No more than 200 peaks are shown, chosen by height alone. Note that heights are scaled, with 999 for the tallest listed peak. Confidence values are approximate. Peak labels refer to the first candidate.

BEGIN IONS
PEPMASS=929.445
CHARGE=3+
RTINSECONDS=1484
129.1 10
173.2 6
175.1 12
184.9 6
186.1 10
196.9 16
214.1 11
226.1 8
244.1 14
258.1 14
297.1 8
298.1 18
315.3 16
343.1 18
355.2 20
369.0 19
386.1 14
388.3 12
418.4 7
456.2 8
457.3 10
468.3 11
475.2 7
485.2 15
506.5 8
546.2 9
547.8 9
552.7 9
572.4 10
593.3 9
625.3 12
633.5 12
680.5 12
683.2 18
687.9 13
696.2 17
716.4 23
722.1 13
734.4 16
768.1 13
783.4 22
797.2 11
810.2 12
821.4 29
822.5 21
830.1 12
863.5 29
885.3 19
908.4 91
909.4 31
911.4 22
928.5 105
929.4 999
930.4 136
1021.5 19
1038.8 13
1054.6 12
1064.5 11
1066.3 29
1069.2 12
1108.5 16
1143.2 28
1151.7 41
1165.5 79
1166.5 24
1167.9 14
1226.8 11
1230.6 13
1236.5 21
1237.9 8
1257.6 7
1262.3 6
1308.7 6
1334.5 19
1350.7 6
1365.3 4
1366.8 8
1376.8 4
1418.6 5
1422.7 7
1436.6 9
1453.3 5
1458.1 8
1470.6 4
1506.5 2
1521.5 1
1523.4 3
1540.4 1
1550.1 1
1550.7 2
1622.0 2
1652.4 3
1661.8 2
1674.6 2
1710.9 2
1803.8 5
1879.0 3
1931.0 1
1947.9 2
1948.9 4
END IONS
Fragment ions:
y1	175.1
a2	186.1
b2	214.1
b3	343.1
y4	475.2
b5	485.2
y5	546.2
y7-H2O	716.4
y7	734.4
y23³⁺	768.1
y8	821.4
y9	908.4
y9 isotope	909.4
y10	1021.5
y21²⁺	1038.8
b10	1064.5
y11	1108.5
y23²⁺	1151.7
y12	1165.5
y12 isotope	1166.5
y13	1236.5
y14	1350.7
b14-H2O	1418.6
b14	1436.6
b15	1550.7
b20-NH3	1948.9
Likeliest peptide: VNEAAPEKPQDDAANAGSISSTSASVNR
Certainty: confident, 99%
PTMs: none
Share of listed intensity explained: 21%
Backbone bonds with an ion: 16 of 27
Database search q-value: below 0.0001
Protein match: E3 ubiquitin-protein ligase UBR4 isoform X1 (LOC108695960, A0A8J1L8A9)
Position in protein: 3791-3818
Precursor neutral mass: 2785.313 Da

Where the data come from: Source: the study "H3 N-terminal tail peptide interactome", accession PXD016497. Source species: Xenopus laevis. Experimental condition: material: egg extract; extract: biotinylated H3.3 N-terminal tail peptide pull-down, streptavidin beads. Cleaved with trypsin. Instrument: Orbitrap Fusion, HCD. MS2 resolution: low (0.5 m/z tolerance).